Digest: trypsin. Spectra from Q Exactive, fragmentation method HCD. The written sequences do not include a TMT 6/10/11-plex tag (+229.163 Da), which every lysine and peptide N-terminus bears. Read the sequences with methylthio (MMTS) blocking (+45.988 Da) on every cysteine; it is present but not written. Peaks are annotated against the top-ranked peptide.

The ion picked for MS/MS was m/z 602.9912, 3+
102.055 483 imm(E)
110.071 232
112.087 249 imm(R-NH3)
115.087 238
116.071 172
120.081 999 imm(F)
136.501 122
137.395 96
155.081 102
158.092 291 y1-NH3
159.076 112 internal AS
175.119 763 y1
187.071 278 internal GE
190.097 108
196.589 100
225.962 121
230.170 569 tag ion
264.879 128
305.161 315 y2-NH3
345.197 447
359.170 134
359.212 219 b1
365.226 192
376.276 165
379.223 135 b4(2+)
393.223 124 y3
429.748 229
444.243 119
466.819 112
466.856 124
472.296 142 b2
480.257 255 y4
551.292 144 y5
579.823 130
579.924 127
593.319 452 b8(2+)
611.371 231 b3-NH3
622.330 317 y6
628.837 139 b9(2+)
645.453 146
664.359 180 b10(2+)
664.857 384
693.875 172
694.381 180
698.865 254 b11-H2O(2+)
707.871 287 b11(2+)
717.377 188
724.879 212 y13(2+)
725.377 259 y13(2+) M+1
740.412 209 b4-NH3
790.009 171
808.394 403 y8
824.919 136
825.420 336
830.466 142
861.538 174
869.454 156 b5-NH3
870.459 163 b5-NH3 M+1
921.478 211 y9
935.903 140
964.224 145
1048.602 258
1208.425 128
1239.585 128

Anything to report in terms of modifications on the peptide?
No.

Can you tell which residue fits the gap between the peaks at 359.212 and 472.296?
The gap equals 113.084 and corresponds to leucine or isoleucine (L/I), which has a residue mass of 113.084.

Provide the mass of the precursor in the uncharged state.
Evaluating 3 × (m/z − 1.00728) gives 1805.952 Da.

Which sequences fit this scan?
ELREELGEAASAFR, probability 0.99

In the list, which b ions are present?
b1, b2, b4, b8, b9, b10 and b11.

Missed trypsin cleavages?
missed=1; after R3.